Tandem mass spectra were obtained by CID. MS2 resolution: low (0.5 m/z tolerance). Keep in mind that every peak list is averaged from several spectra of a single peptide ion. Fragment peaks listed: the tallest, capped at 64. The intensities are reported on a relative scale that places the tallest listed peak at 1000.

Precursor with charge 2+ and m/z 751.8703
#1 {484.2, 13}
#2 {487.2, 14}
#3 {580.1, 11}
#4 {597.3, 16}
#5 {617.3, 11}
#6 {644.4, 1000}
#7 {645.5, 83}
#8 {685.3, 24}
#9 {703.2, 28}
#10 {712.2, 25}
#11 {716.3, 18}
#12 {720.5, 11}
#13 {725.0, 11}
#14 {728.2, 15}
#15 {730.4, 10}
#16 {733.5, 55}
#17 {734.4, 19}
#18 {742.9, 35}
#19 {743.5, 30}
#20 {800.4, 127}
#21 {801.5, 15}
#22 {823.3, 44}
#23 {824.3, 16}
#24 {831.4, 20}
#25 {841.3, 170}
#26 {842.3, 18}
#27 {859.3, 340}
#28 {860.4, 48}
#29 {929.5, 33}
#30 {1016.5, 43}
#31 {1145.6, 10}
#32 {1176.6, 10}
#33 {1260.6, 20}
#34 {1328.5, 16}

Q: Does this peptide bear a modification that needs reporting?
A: No, there is none to report.

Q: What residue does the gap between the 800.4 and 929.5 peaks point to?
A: Spacing 129.1 -> glutamate (E), residue mass 129.0.

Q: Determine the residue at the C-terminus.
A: R, arginine.

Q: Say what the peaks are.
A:
y6: 644.4
y8: 800.4
y9: 929.5
y10: 1016.5
y12: 1260.6
b4: 487.2
b6: 703.2
b8: 859.3
b6-H2O: 685.3
b8-H2O: 841.3
precursor-H2O(2+): 742.9
y6 iso1: 645.5
y8 iso1: 801.5
b8-H2O iso1: 842.3
b8 iso1: 860.4

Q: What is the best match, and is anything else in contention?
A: LEDESEGVPSTAIR (confidence 99%)

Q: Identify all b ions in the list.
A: b4, b6 and b8.